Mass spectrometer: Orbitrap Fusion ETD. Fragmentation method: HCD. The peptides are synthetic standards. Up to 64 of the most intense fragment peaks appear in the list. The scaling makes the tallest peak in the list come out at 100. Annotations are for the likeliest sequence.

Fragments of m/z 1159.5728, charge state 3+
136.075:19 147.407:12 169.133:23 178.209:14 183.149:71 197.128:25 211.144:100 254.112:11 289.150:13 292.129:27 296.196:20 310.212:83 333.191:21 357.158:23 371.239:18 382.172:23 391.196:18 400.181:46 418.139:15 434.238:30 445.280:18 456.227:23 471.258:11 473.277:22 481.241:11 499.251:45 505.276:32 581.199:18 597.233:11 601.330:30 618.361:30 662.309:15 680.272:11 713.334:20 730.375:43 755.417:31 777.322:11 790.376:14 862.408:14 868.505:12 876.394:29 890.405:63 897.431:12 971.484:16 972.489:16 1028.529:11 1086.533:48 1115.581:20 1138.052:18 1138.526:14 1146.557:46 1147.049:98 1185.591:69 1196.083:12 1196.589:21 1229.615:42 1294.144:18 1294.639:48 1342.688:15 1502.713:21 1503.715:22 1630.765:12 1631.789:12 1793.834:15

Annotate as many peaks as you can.
333.191 -> y2+; 434.238 -> y3+; 505.276 -> y4+; 618.361 -> y5+; 755.417 -> y6+; 868.505 -> y7+; 1028.529 -> y8+; 1115.581 -> y9+; 1229.615 -> y10+; 1342.688 -> y11+; 1502.713 -> y12+; 1630.765 -> y13+; 1793.834 -> y14+; 897.431 -> y14++; 1146.557 -> y19++; 1196.083 -> y20++; 1294.144 -> y22++; 211.144 -> b2+; 310.212 -> b3+; 473.277 -> b4+; 601.330 -> b5+; 730.375 -> b6+; 890.405 -> b7+; 1086.533 -> b9+; 1185.591 -> b10+; 1138.052 -> y19-NH3++; 183.149 -> a2+; 445.280 -> a4+; 862.408 -> a7+; 169.133 -> PV-CO internal; 197.128 -> PV internal; 292.129 -> YQ internal; 296.196 -> PVV internal; 357.158 -> C[+57.0215]PV internal; 391.196 -> VYQ internal; 400.181 -> PSSQ internal; 418.139 -> QEC[+57.0215] internal; 456.227 -> C[+57.0215]PVV internal; 499.251 -> PSSQV internal; 581.199 -> YQEC[+57.0215] internal; 662.309 -> PSSQVY internal; 136.075 -> imm Y; 1147.049 -> y19++ 13C; 1196.589 -> y20++ 13C; 1294.639 -> y22++ 13C; 1503.715 -> y12+ 13C; 1631.789 -> y13+ 13C

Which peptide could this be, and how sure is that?
#1 PIVYQEC[+57.0215]PVVPSSQVYQC[+57.0215]INSC[+57.0215]LHLATWK 90%